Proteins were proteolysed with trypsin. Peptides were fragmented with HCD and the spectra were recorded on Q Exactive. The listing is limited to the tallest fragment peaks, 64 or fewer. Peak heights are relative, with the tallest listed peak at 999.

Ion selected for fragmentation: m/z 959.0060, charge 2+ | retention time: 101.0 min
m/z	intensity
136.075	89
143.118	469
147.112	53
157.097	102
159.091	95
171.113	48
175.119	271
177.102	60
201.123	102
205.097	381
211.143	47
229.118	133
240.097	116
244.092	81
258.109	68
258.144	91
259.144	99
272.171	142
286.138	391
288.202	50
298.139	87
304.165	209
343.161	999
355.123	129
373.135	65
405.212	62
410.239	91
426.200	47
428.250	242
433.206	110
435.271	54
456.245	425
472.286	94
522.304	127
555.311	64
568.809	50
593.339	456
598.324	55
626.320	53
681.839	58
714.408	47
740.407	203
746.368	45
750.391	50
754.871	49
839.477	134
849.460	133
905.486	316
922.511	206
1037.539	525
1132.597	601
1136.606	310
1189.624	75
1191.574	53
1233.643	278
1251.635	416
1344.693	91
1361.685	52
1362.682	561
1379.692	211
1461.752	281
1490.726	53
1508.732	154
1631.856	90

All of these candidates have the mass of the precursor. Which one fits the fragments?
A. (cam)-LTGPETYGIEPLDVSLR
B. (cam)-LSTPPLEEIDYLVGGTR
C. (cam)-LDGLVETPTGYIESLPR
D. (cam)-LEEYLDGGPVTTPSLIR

C, (cam)-LDGLVETPTGYIESLPR. Matches (b and y ions) = 3 for A, 8 for B, 15 for C and 3 for D.

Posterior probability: 85%
Peak labels: 136.075 (Imm-Y); 143.118 (a1); 171.113 (b1); 175.119 (y1); 201.123 (internal SL); 211.143 (internal LP); 229.118 (internal VE); 258.144 (a2); 272.171 (y2); 286.138 (b2); 343.161 (b3); 428.250 (a4); 456.245 (b4); 472.286 (y4); 555.311 (b5); 681.839 (y12++); 714.408 (y6); 1132.597 (y10); 1233.643 (y11); 1362.682 (y12); 1461.752 (y13); 1631.856 (y15)